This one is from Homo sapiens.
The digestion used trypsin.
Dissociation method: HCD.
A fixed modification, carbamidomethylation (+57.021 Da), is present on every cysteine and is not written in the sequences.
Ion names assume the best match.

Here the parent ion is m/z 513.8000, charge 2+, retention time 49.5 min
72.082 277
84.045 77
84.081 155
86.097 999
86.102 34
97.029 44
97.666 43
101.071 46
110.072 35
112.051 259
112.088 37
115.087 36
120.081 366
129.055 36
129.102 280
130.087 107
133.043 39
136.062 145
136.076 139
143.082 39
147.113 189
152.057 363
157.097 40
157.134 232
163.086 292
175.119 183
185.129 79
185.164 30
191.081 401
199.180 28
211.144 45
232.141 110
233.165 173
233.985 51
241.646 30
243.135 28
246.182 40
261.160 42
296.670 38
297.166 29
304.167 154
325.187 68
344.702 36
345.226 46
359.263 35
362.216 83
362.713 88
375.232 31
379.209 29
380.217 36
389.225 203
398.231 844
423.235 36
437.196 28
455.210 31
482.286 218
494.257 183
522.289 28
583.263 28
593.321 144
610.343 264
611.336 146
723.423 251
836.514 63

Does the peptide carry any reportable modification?
Yes - carbamylation on the N-terminus.

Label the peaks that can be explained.
175.119 is y1 +R, 232.141 is y2 +G, 345.226 is y3 +L, 482.286 is y4 +H, 241.646 is y4++, 610.343 is y5 +Q, 723.423 is y6 +L, 362.216 is y6++, 836.514 is y7 +L, 191.081 is b1 +[Carbamyl]-F, 304.167 is b2 +L, 398.231 is b6++, 593.321 is y5-NH3, 297.166 is y5-NH3++, 389.225 is b6-H2O++, 163.086 is a1, 379.209 is LQH internal, 84.045 is imm Q-NH3, 86.097 is imm L/I, 101.071 is imm Q, 110.072 is imm H, 112.088 is imm R-NH3, 120.081 is imm F

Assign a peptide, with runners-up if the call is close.
[Carbamyl]-FLLQHLGR
Estimated confidence: high, 90%
Other candidates: nothing close

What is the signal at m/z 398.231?
Ion b6++ is the peak at m/z 398.231: the first 6 residues (FLLQHL), charge 2+.

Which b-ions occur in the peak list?
b1, b2 and b6.

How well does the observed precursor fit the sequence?
The deviation from the calculated m/z of 513.7958 is +8.2 ppm.